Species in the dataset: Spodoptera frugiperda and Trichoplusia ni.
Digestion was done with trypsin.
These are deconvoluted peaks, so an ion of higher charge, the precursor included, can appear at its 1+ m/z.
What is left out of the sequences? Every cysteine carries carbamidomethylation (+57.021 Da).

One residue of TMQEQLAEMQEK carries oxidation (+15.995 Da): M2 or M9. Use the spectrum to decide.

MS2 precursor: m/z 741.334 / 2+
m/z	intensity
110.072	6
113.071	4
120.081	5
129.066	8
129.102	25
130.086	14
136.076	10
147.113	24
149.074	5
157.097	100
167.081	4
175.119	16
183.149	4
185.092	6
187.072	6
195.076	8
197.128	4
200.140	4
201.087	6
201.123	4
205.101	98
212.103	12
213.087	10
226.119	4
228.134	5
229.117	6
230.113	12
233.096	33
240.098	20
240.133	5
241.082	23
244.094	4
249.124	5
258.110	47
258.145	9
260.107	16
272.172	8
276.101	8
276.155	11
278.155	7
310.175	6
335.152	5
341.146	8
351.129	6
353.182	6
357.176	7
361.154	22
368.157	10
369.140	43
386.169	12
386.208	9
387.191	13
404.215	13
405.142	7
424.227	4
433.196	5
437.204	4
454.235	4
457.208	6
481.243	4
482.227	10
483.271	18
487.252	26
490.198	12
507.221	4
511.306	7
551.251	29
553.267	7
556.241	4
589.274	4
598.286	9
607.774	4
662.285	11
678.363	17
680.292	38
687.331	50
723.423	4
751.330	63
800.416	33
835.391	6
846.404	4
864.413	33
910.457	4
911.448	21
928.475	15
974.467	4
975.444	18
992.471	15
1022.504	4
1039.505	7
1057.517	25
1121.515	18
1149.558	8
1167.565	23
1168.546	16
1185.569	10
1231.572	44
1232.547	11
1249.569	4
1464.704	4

Localization to M9 is in line with y5 at 680.292, y6 at 751.330 and y7 at 864.413; localization to M2 is not. The modification is placed on M9, which gives TMQEQLAEM(ox)QEK.

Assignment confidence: 0.99
Fragment assignments: y1-18 at 129.102, y1-17 at 130.086, y1 at 147.113, a2 at 205.101, b2 at 233.096, y2-18 at 258.145, y2 at 276.155, b3 at 361.154, QEQ-18 internal at 368.157, QEQ internal at 386.169, y3-18 at 386.208, y3-17 at 387.191, y3 at 404.215, EM(ox)Q internal at 405.142, y4-64 at 487.252, b4 at 490.198, y4 at 551.251, y5-18 at 662.285, y5 at 680.292, y6-64 at 687.331, y6 at 751.330, y7-64 at 800.416, y7-18 at 846.404, y7 at 864.413, y8-64 at 928.475, y8-18 at 974.467, y8-17 at 975.444, y8 at 992.471, y9-64 at 1057.517, y9 at 1121.515, y10-64 at 1185.569, y10-18 at 1231.572, y10-17 at 1232.547, y10 at 1249.569